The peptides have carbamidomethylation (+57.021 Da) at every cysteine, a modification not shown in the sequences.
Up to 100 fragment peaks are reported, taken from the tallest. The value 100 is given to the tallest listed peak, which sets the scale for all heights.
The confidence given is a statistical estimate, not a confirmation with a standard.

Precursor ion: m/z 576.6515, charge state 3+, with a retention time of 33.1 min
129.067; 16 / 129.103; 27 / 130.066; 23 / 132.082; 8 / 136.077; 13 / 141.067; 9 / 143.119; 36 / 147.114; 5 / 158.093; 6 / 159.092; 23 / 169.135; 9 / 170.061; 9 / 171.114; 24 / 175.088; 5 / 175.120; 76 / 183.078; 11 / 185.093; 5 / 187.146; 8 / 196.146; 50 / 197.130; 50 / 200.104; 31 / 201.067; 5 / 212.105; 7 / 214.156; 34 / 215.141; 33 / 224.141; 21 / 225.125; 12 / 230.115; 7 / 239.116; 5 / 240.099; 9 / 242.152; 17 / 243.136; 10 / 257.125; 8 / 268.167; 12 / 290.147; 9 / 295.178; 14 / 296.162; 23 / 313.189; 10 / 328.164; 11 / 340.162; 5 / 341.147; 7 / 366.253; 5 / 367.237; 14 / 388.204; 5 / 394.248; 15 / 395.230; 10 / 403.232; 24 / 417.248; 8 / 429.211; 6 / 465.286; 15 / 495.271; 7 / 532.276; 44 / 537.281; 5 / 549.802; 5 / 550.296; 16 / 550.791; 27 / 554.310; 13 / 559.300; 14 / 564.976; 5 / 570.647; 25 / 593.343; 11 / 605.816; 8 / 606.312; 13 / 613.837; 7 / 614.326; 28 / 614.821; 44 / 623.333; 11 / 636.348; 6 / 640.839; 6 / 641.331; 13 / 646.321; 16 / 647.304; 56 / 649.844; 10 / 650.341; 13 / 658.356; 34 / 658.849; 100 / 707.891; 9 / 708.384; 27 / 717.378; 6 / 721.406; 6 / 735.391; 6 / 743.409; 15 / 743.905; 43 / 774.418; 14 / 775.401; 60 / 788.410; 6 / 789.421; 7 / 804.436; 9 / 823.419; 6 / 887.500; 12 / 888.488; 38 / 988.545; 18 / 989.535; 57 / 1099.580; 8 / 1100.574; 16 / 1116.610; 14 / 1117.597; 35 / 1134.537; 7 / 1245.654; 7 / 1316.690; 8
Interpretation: QLAVAQQTLKN(deam)ELDR - confident
Chemical formula: C73H126N22O26
Calculated monoisotopic mass: 1726.9214 Da
Error: +6.5 ppm
Explained intensity: 70%
Cleavages seen: 13 of 14
Organism: Homo sapiens
Annotation: int(AV-CO) at 143.119, y1-NH3 at 158.093, int(AV) at 171.114, y1 at 175.120, int(TL-CO) at 187.146, int(TL-H2O) at 197.130, int(AQ) at 200.104, int(QT-H2O) at 212.105, a2 at 214.156, int(TL) at 215.141, b2-H2O at 224.141, b2-NH3 at 225.125, int(QT) at 230.115, b2 at 242.152, int(EL) at 243.136, int(QQ) at 257.125, y2 at 290.147, b3-H2O at 295.178, b3-NH3 at 296.162, b3 at 313.189, int(AQQ) at 328.164, y6++ at 388.204, b4-H2O at 394.248, b4-NH3 at 395.230, y3 at 403.232, int(AQQT) at 429.211, b5-H2O at 465.286, y8++ at 495.271, y4 at 532.276, y9-H2O++ at 550.296, y9-NH3++ at 550.791, y9++ at 559.300, parent-H2O+++ at 570.647, b6-H2O at 593.343, y10-H2O++ at 614.326, y10-NH3++ at 614.821, y10++ at 623.333, y5 at 647.304, y11-H2O++ at 649.844, y11-NH3++ at 650.341, y11++ at 658.849, y12++ at 708.384, b7-H2O at 721.406, y13-NH3++ at 735.391, y13++ at 743.905, y6 at 775.401, y7 at 888.488, y8 at 989.535, y9-H2O at 1099.580, y9-NH3 at 1100.574, y9 at 1117.597, y10 at 1245.654, y11 at 1316.690

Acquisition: The specimen is from Homo sapiens. Recorded for this sample: material: lens fiber cells; extract: urea-insoluble fraction. Proteolysis was carried out with trypsin. MS instrument: Q Exactive | fragmentation: HCD.